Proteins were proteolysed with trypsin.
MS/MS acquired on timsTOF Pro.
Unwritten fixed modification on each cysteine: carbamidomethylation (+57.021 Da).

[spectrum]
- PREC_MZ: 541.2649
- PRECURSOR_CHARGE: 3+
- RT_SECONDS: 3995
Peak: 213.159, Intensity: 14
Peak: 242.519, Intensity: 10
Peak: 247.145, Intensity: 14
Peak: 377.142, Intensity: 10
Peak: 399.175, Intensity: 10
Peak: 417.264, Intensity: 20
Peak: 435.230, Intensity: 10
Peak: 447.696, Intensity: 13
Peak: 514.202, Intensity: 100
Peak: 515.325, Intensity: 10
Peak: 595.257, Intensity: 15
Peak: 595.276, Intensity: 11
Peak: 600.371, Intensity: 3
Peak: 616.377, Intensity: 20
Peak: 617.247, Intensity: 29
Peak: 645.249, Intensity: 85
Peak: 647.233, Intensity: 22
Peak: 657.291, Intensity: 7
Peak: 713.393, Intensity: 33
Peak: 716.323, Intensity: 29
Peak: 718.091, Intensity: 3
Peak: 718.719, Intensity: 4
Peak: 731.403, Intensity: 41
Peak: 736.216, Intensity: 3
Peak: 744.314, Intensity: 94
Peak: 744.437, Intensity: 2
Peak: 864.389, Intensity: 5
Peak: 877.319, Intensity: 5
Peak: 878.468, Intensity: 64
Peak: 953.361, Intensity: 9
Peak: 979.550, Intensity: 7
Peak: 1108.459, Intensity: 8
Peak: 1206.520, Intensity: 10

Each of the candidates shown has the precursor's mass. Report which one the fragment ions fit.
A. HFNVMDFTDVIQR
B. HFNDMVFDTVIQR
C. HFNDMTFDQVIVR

Pick B, HFNDMVFDTVIQR. Count of matched b and y ions: 6 for A, 9 for B and 3 for C.

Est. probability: 0.99
Peak assignments:
213.159,int. VI
247.145,int. VF
377.142,int. FND
399.175,b3
514.202,b4
515.325,y4
595.257,b10-NH3^2
616.377,y5
617.247,a5
645.249,b5
713.393,y6-H2O
731.403,y6
744.314,b6
878.468,y7
1206.520,b10